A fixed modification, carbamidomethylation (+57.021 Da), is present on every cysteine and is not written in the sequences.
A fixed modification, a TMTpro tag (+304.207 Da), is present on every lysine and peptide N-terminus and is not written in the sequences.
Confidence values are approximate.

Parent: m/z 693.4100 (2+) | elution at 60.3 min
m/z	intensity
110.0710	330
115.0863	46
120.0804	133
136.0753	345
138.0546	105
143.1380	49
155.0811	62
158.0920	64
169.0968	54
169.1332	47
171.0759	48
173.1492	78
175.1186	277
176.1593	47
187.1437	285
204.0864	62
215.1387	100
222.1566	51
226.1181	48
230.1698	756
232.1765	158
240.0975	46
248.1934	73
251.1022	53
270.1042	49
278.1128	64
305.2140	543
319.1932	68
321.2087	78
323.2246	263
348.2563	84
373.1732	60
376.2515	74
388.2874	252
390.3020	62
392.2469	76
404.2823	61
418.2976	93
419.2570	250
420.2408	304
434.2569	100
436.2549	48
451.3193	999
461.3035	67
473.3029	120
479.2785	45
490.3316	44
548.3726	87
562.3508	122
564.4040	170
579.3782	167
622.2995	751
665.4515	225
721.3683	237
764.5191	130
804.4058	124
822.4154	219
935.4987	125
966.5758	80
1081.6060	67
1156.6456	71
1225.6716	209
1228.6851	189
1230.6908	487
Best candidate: DSDVTLK (99%)
Chemical formula: C48[13C]14H106N10[15N]4O20 | Theoretical neutral mass: 1384.8059 Da | Bonds covered: 5 of 6 | Residues the ladder does not order: S2-D3
Interpreted peaks: whole tag at 305.2140; a1 at 392.2469; b1 at 420.2408; y1 at 451.3193; a2 at 479.2785; y2 at 564.4040; b3 at 622.2995; y3 at 665.4515; b4 at 721.3683; y4 at 764.5191; b5-H2O at 804.4058; b5 at 822.4154; b6 at 935.4987; y6 at 966.5758

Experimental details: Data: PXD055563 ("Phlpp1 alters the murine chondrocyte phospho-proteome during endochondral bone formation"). Taxon: Mus musculus. Sample details: material: chondrocytes; extract: total protein (unenriched); fraction: 10. Cleaved with trypsin. MS/MS acquired on Orbitrap Fusion Lumos.